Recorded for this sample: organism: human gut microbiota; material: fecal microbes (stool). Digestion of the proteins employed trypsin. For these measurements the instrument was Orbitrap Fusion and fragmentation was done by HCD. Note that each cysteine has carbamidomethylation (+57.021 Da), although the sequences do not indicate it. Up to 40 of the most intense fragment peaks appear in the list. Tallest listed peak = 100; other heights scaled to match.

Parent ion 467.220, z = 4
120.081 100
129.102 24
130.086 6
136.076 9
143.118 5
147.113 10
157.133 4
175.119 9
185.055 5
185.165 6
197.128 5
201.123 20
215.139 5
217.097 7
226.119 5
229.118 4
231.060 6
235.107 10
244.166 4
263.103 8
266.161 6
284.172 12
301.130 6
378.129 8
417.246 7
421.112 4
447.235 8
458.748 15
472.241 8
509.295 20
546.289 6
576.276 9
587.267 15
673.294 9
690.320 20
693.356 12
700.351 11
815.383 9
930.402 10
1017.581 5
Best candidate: FDDIKDIDDVNEYHK - 99%
Modified residues: none; Chemical formula: C82H120N20O30; Theoretical neutral mass: 1864.8479 Da; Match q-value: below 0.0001; Observed mass: 1864.851 Da
What each peak is: 120.081 is immonium F, 129.102 is y1-H2O, 130.086 is y1-NH3, 136.076 is immonium Y, 147.113 is y1, 201.123 is internal DI-CO, 229.118 is internal DI, 231.060 is internal DD, 235.107 is a2, 263.103 is b2, 266.161 is y2-H2O, 284.172 is y2, 301.130 is internal YH, 378.129 is b3, 447.235 is y3, 472.241 is internal DDIK, 576.276 is y4, 673.294 is y5-NH3, 690.320 is y5